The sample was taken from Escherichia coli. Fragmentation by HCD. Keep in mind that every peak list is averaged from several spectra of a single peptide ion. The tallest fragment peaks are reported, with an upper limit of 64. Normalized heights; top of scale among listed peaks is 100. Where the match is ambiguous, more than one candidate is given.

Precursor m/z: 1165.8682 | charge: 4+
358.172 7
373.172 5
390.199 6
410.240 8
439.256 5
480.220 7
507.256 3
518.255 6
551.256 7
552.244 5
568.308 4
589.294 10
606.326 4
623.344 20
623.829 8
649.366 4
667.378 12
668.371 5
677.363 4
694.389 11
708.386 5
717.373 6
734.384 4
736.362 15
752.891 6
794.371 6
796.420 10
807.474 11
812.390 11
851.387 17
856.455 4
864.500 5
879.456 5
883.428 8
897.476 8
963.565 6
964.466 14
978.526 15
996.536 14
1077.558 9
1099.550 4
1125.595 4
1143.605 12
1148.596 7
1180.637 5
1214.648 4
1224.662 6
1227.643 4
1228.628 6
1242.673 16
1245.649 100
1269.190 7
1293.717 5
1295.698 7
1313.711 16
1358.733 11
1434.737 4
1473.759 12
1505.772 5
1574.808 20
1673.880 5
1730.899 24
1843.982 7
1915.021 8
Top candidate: AAQSPLVETVFVAPGNAGTALEPALQNVAIGVTDIPALLDFAQNEK, secure, 99%
Matched intensity: 76%
Bond coverage: 26 of 45
Protein's organism: Escherichia coli
Residues whose order the peaks leave open: A1-S4, P5-L6, P14-E22, P23-V28, N44-K46
Ions assigned: 358.172 -> b4, 373.172 -> y3-NH3, 390.199 -> y3, 410.240 -> internal PALQ, 439.256 -> internal PLVE, 518.255 -> y4, 568.308 -> b6, 589.294 -> y5, 623.344 -> internal PALQNV, 649.366 -> b7-H2O, 667.378 -> b7, 668.371 -> b7 isotope, 736.362 -> y6, 796.420 -> b8, 851.387 -> y7, 879.456 -> b9-H2O, 897.476 -> b9, 964.466 -> y8, 978.526 -> b10-H2O, 996.536 -> b10, 1077.558 -> y9, 1125.595 -> b11-H2O, 1143.605 -> b11, 1148.596 -> y10, 1224.662 -> b12-H2O, 1227.643 -> y11-H2O, 1228.628 -> y11-NH3, 1242.673 -> b12, 1245.649 -> y11, 1269.190 -> y24++, 1295.698 -> b13-H2O, 1313.711 -> b13, 1358.733 -> y12, 1473.759 -> y13, 1574.808 -> y14, 1673.880 -> y15, 1730.899 -> y16, 1843.982 -> y17, 1915.021 -> y18